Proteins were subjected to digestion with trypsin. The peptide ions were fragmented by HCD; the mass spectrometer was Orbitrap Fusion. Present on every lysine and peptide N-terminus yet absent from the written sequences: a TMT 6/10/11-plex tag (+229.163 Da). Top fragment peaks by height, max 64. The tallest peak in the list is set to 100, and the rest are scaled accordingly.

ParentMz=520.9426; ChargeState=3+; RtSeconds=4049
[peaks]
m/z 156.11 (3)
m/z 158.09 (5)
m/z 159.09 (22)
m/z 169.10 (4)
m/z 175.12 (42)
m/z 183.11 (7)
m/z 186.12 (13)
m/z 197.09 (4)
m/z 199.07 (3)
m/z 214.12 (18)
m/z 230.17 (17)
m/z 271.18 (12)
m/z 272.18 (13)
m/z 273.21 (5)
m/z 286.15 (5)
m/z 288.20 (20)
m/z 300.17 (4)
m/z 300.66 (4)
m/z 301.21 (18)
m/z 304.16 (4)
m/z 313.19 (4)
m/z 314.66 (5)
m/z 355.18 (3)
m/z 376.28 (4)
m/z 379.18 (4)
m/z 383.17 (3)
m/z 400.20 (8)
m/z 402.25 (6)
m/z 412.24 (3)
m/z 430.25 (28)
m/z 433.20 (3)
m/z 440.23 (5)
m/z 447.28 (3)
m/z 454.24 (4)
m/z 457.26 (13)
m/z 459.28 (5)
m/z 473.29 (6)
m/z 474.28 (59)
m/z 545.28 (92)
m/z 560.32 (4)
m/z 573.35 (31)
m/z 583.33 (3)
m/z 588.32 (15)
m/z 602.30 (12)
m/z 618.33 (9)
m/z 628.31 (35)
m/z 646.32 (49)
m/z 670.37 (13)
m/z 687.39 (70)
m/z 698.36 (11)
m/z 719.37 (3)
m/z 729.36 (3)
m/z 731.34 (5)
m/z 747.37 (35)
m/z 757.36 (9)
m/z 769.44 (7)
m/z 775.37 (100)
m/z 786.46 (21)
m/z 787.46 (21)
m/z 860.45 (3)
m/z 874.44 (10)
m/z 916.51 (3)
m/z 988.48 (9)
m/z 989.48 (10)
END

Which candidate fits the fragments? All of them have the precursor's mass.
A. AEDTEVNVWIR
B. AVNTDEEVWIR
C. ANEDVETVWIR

Answer: A
Looking at matched b and y ions, we get 13 for A, 6 for B and 6 for C.

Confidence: highly likely
Peak assignments: 175.12 y1; 288.20 y2; 474.28 y3; 573.35 y4; 687.39 y5; 786.46 y6; 301.21 b1; 430.25 b2; 545.28 b3; 646.32 b4; 775.37 b5; 874.44 b6; 988.48 b7; 158.09 y1-NH3; 271.18 y2-NH3; 457.26 y3-NH3; 670.37 y5-NH3; 769.44 y6-NH3; 412.24 b2-H2O; 628.31 b4-H2O; 757.36 b5-H2O; 273.21 a1; 402.25 a2; 618.33 a4; 747.37 a5; 186.12 internal-VN-CO; 214.12 internal-VN; 272.18 internal-WI-CO; 286.15 internal-VW; 300.17 internal-WI; 313.19 internal-VNV; 400.20 internal-NVW; 159.09 W immonium; 230.17 tag ion; 787.46 y6 iso1; 989.48 b7 iso1